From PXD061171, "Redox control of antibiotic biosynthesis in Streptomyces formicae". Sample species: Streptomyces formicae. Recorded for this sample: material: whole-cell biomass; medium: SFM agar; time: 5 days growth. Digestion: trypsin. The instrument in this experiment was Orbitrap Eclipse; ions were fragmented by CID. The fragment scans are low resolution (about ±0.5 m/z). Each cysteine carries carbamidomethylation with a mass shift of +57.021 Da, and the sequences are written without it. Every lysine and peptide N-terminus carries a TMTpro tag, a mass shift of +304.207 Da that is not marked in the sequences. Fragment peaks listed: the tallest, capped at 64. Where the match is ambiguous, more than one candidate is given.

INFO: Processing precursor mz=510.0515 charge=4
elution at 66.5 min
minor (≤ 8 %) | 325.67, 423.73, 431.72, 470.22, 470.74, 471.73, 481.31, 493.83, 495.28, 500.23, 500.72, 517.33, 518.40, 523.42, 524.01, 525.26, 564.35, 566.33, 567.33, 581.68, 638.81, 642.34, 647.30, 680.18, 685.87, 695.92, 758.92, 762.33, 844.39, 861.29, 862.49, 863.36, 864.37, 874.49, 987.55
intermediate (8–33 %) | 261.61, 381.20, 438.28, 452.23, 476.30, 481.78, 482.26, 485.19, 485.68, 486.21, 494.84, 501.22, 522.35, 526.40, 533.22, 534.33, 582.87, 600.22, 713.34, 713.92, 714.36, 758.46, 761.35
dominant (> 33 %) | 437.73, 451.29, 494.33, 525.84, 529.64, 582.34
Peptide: AAAENIIPTTTGAAK 99%
Molecular formula: C77[13C]14H155N19[15N]4O28
Calculated monoisotopic mass: 2036.1763 Da
Mass error: +0.3 ppm
Share of listed intensity explained: 60%
Cleavages seen: 6 of 14
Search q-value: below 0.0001
From protein: NAD-dependent glyceraldehyde-3-phosphate dehydrogenase (KY5_1871c, A0A291Q5A1)
Location: 201-215
Organism: Streptomyces formicae
Residues the ladder does not order: A1-E4, P8-A13
Identified fragments:
437.73,b6²⁺
525.84,y8²⁺
494.33,b7²⁺
451.29,y1
582.34,y9²⁺
522.35,y2
761.35,b5
713.92,b12-H2O²⁺
758.46,b13²⁺
261.61,y2²⁺
381.20,b5²⁺
485.19,b7-H2O²⁺
452.23,y1+i
874.49,b6
647.30,b4
762.33,b5+i
695.92,y11²⁺
523.42,y2+i
987.55,b7
638.81,y10²⁺